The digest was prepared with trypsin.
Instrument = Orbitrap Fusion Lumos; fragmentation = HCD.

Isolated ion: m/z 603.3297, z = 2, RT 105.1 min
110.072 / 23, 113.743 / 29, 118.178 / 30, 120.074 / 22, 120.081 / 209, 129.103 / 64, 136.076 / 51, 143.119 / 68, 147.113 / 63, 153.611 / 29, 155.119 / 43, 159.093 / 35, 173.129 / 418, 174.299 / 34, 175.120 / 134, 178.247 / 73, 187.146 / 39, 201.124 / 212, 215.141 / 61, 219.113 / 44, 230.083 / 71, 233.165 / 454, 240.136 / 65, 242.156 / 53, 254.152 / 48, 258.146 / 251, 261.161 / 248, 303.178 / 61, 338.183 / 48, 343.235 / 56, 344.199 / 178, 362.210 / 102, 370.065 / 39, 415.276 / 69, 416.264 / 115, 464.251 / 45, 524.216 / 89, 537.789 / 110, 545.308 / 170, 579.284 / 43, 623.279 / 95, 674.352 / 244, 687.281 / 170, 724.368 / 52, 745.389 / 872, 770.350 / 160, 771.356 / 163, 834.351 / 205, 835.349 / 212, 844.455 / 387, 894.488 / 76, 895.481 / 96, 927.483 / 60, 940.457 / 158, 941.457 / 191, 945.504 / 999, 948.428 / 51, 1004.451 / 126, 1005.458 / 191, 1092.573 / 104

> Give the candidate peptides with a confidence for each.
LFTVAEEIGAR
Estimated probability: 0.99

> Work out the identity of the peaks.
[(120.08, "immonium F"), (173.13, "int TV-CO"), (175.12, "y1"), (201.12, "int TV"), (233.17, "a2"), (261.16, "b2"), (303.18, "y3"), (344.20, "b3-H2O"), (362.21, "b3"), (416.26, "y4"), (464.25, "y9-H2O^2"), (537.79, "y10-H2O^2"), (545.31, "y5"), (674.35, "y6"), (745.39, "y7"), (844.46, "y8"), (945.50, "y9"), (1092.57, "y10")]

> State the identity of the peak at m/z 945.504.
m/z 945.504 is due to y9, that is, the last 9 residues (TVAEEIGAR), charge 1+.